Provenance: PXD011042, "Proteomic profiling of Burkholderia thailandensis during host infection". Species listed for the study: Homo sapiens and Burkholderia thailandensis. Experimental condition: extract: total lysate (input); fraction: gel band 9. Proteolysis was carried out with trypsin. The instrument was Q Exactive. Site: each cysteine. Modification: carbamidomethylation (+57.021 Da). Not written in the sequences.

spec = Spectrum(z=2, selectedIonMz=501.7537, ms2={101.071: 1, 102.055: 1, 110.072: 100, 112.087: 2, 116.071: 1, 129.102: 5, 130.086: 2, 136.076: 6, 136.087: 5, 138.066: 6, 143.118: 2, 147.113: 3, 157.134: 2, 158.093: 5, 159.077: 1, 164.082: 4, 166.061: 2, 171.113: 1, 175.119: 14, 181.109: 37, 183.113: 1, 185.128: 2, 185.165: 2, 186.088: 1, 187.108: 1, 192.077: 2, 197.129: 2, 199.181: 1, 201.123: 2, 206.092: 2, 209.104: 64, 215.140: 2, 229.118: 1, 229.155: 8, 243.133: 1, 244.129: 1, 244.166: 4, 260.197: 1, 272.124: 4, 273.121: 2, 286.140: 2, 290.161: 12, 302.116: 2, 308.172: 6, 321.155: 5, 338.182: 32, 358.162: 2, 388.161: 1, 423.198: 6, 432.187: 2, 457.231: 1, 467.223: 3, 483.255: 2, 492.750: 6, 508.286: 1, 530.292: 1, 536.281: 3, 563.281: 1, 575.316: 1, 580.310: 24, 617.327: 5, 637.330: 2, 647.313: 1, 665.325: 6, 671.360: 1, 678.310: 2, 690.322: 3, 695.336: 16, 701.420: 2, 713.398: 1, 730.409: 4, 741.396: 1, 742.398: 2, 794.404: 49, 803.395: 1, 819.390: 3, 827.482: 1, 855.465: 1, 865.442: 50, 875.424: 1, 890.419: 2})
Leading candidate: HAVDLEYR
How sure: 99%
Mods: none
Elemental formula: C44H67N13O14
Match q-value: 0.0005
Protein match: Ribonucleoside-diphosphate reductase subunit beta (C7S16_2195, A0AAW9CW53)
Residues: 319-326
Taxon: Burkholderia thailandensis
Residues the ladder does not order: none
Assignments:
imm(E)	102.06
imm(H)	110.07
imm(R-NH3)	112.09
imm(Y)	136.08
internal-AV-CO	143.12
y1-NH3	158.09
internal-AV	171.11
y1	175.12
a2	181.11
internal-DL-CO	201.12
b2	209.10
internal-LE-CO	215.14
internal-DL	229.12
internal-LE	243.13
internal-AVD	286.14
b3-H2O	290.16
b3	308.17
y2-NH3	321.16
y2	338.18
internal-DLE	358.16
b4	423.20
internal-VDLE	457.23
y3	467.22
precursor-H2O++	492.75
a5	508.29
b5	536.28
y4-NH3	563.28
y4	580.31
a6	637.33
b6-H2O	647.31
b6	665.33
y5-NH3	678.31
y5	695.34
y6	794.40
y7	865.44